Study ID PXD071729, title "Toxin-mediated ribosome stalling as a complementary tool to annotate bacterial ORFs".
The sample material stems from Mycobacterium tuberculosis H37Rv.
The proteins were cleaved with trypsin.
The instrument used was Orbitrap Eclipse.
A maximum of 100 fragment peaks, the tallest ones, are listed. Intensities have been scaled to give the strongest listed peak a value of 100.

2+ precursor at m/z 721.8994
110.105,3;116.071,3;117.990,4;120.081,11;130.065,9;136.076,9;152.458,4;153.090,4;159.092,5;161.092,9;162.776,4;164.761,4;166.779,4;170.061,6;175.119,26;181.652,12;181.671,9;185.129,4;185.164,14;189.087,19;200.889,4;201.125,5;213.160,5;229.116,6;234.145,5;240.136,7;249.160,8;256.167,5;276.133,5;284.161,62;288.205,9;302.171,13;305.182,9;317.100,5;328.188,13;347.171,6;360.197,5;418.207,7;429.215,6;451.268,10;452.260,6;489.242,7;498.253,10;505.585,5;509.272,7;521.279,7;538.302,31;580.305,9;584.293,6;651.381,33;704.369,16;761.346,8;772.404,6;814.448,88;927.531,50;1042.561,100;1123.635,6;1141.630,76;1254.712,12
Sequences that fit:
1. TSIVDLYISYLR (99%)
Chemical formula: C67H107N15O20 | Error: +1.8 ppm | Intensity explained: 71% | Cleavages seen: 10 of 11 | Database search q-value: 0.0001 | Protein: Transcriptional regulatory protein TrcR (trcR, L7N689) | Protein positions: 221-232 | Species: Mycobacterium tuberculosis | Measured neutral mass: 1441.784 Da | Residues whose order the peaks leave open: T1-S2
What each peak is:
- 136.08: immonium Y
- 161.09: a2+
- 175.12: y1+
- 185.16: internal IV-CO
- 189.09: b2+
- 201.13: internal SI
- 213.16: internal IV
- 284.16: b3-H2O+
- 288.21: y2+
- 302.17: b3+
- 328.19: internal IVD
- 451.27: y3+
- 498.25: b5-H2O+
- 521.28: y4-NH3+
- 538.30: y4+
- 651.38: y5+
- 814.45: y6+
- 927.53: y7+
- 1042.56: y8+
- 1141.63: y9+
- 1254.71: y10+